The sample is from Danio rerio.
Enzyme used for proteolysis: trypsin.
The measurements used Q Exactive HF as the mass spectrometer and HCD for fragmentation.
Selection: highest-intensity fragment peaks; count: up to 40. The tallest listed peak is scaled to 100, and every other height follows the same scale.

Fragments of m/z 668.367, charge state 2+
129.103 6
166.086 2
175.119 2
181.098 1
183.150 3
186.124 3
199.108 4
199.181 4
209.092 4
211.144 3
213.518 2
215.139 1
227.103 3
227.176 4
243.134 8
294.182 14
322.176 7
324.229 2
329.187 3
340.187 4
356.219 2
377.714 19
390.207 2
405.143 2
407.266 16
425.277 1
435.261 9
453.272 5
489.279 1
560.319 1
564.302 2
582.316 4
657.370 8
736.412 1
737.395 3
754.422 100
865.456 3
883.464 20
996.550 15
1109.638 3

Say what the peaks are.
y1 175.12, PI-CO internal 183.15, a2 199.11, IL-CO internal 199.18, b2-H2O 209.09, PI internal 211.14, LE-CO internal 215.14, b2 227.10, IL internal 227.18, LE internal 243.13, b3-H2O 322.18, PIL internal 324.23, y6²⁺ 329.19, b3 340.19, ILE internal 356.22, y7²⁺ 377.71, y3 390.21, a4 425.28, b4-H2O 435.26, b4 453.27, y4 489.28, y5 560.32, b5-H2O 564.30, b5 582.32, y6 657.37, y7-H2O 736.41, y7-NH3 737.40, y7 754.42, y8-H2O 865.46, y8 883.46, y9 996.55, y10 1109.64

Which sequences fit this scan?
#1 EPILEPPAVQSR: almost certain

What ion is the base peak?
m/z: 754.422 | Ion: y7 | Description: the last 7 residues (PPAVQSR), charge 1+

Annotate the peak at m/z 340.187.
The ion at m/z 340.187 is b3, corresponding to the first 3 residues (EPI), charge 1+.

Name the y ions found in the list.
y1, y3, y4, y5, y6, y7, y8, y9 and y10.